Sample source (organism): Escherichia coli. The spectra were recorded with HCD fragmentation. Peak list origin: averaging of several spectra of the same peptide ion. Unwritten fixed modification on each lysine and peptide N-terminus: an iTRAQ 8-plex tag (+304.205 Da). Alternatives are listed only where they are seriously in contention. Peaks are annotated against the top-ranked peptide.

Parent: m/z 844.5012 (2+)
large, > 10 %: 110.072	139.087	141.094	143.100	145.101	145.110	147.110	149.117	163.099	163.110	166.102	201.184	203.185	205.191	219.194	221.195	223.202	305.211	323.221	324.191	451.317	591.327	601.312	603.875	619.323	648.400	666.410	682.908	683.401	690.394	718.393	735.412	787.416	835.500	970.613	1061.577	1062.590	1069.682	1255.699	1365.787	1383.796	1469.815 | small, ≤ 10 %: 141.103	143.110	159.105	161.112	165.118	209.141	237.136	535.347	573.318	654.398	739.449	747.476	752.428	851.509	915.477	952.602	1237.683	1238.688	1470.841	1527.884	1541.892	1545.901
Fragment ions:
110.07  Imm-H
305.21  tag ion
451.32  y1
619.32  b9++
648.40  y3-H2O
666.41  y3
747.48  y4-H2O
835.50  prec-H2O++
1237.68  b9
1238.69  b9 13C
1255.70  y9-NH3
ID: Q[Gln->pyro-Glu]VLGTHVSQK
Match confidence: tentative